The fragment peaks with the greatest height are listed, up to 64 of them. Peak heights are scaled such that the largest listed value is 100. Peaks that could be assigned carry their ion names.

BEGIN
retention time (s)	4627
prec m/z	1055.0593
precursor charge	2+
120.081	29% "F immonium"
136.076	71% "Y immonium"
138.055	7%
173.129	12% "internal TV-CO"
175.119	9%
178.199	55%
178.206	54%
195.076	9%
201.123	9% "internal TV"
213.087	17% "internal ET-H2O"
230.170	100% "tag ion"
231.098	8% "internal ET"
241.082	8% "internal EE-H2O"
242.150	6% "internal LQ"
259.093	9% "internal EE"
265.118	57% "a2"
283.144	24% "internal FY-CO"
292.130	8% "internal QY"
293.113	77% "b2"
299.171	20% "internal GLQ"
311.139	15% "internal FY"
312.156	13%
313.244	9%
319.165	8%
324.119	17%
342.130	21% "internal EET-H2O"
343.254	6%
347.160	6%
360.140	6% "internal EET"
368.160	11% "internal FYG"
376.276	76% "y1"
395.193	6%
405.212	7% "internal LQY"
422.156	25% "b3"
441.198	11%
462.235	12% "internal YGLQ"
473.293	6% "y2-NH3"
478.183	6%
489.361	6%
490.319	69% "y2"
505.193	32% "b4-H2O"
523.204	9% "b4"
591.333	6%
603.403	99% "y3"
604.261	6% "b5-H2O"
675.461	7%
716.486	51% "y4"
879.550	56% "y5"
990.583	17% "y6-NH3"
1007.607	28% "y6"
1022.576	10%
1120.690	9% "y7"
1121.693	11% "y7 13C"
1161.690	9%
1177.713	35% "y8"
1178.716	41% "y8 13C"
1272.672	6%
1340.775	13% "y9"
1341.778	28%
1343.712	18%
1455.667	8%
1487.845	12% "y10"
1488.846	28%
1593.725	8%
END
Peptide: YEETVFYGLQYILNK[+229.1629] - 0.99
Modified residues: a TMT 6/10/11-plex tag on K15
Calculated monoisotopic mass: 2108.1033 Da
Matched intensity: 76%
Bonds covered: 13 of 14
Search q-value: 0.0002
Organism: Mus musculus
Order not fixed by the main ion series: Y1-E2

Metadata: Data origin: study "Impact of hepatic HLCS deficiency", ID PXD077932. The origin of the sample is Mus musculus. Conditions of this sample: run type: fraction series; material: liver; genotype: Hlcs floxed; time: 24 h fasted; tmt mix: eGFP-injected control and iCre-injected Hlcs liver knockout; fraction: 11. Cleavage enzyme: trypsin. The peptide ions were fragmented by HCD; the mass spectrometer was Orbitrap Fusion Lumos.